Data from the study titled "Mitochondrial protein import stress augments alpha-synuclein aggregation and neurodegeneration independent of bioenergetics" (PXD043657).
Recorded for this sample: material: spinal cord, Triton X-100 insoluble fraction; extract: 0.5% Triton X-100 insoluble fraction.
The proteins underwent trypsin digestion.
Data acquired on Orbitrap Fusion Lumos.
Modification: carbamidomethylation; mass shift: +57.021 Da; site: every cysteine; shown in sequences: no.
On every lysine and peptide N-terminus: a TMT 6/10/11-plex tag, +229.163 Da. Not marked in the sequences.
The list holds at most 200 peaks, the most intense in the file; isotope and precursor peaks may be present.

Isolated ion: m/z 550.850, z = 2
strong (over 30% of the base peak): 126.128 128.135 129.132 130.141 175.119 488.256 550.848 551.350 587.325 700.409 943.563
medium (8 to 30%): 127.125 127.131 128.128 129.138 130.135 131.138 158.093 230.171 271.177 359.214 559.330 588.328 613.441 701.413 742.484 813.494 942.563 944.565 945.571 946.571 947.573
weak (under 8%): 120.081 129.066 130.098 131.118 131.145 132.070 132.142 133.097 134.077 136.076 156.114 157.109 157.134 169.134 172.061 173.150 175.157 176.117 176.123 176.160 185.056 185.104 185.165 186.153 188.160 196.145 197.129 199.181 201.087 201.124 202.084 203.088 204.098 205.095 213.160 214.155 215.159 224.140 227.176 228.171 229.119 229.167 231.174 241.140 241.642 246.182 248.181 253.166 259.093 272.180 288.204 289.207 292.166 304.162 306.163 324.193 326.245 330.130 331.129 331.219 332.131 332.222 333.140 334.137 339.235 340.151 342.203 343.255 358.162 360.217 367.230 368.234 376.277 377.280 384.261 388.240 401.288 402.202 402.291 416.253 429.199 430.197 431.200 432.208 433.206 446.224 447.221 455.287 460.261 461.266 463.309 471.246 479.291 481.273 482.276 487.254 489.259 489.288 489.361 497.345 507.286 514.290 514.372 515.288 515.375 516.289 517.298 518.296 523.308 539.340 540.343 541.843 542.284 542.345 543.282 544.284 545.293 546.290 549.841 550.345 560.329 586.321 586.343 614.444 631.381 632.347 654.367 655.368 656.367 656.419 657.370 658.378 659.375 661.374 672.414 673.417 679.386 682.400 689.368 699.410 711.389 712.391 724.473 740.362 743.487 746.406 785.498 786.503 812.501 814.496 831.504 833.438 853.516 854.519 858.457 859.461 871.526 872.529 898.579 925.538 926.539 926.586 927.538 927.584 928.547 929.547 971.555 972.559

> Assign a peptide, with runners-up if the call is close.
{"EEVLILR": "99%"}

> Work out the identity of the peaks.
reporter	126.128
reporter	127.125
reporter	127.131
reporter	128.128
reporter	128.135
reporter	129.132
reporter	129.138
reporter	130.135
reporter	130.141
reporter	131.138
reporter	131.145
reporter M+1	132.142
y1-H2O	157.109
y1-NH3	158.093
y1	175.119
y1 M+1	176.123
internal VL-CO	185.165
internal LI-CO	199.181
internal EV-CO	201.124
internal VL	213.160
internal LI	227.176
internal EV	229.119
cleaved tag	230.171
cleaved tag M+1	231.174
y2-NH3	271.177
y2-NH3 M+1	272.180
y2	288.204
y2 M+1	289.207
internal EVL-H2O	324.193
internal VLI	326.245
a1	331.219
a1 M+1	332.222
internal EVL	342.203
b1	359.214
b1 M+1	360.217
y3-NH3	384.261
y3	401.288
y3 M+1	402.291
internal EVLI	455.287
a2	460.261
a2 M+1	461.266
b2	488.256
b2 M+1	489.259
y4-NH3	497.345
y4	514.372
y4 M+1	515.375
precursor-H2O²⁺	541.843
precursor-H2O²⁺ M+1	542.345
precursor²⁺	550.848
precursor²⁺ M+1	551.350
a3	559.330
b3	587.325
b3 M+1	588.328
y5	613.441
y5 M+1	614.444
a4	672.414
a4 M+1	673.417
b4-H2O	682.400
b4	700.409
b4 M+1	701.413
y6-H2O	724.473
y6	742.484
y6 M+1	743.487
a5	785.498
a5 M+1	786.503
b5	813.494
b5 M+1	814.496
a6	898.579
b6	926.586
b6 M+1	927.584
Probable co-eluting peptide: TGTAEMSSILEER (3+, m/z 551.62): y2 304.162, b2 388.240, y3 433.206, b3 489.288, y4 546.290, b4 560.329, y5 659.375, b5 689.368, y6 746.406, y7 833.438